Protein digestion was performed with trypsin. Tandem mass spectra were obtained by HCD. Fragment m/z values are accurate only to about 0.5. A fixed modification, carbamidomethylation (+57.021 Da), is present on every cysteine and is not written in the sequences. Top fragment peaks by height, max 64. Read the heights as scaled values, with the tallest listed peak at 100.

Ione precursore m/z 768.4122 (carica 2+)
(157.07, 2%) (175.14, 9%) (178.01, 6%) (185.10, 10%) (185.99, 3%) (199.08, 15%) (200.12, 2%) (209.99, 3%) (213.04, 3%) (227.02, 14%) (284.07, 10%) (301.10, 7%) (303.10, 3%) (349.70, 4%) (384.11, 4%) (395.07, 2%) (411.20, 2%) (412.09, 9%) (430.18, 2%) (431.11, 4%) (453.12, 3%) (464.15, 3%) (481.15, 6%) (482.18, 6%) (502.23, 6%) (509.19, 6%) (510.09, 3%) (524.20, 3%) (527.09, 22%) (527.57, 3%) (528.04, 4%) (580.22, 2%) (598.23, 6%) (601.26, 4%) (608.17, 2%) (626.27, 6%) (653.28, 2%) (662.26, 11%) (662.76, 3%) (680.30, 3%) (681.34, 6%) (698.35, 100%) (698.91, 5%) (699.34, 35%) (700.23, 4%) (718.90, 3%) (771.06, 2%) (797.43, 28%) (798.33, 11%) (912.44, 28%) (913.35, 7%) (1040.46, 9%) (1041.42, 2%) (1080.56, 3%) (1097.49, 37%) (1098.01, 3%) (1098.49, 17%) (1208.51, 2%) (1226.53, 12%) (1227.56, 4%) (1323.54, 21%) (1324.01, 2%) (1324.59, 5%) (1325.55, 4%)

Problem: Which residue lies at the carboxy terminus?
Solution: R, arginine.

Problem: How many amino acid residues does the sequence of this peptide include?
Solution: 16 residues in total.

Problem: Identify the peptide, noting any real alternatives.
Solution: VLPEGQDVPVAGAGAR
P(correct): 99%

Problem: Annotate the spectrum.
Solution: 157.07 [y1-H2O] | 175.14 [y1] | 185.10 [a2] | 213.04 [b2] | 303.10 [y3] | 349.70 [y8^2] | 411.20 [a4] | 431.11 [y5] | 502.23 [y6] | 601.26 [y7] | 662.26 [y14^2] | 680.30 [y8-H2O] | 681.34 [y8-NH3] | 698.35 [y8] | 718.90 [y15^2] | 797.43 [y9] | 798.33 [y9 13C] | 912.44 [y10] | 913.35 [y10 13C] | 1040.46 [y11] | 1041.42 [y11 13C] | 1080.56 [y12-NH3] | 1097.49 [y12] | 1208.51 [y13-H2O] | 1226.53 [y13] | 1227.56 [y13 13C] | 1323.54 [y14]

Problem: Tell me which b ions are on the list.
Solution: b2.

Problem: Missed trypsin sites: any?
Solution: Zero.

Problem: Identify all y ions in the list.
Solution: y1, y3, y5, y6, y7, y8, y9, y10, y11, y12, y13, y14 and y15.

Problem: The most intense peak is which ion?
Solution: That peak, m/z 698.35, is y8: the last 8 residues (PVAGAGAR), charge 1+.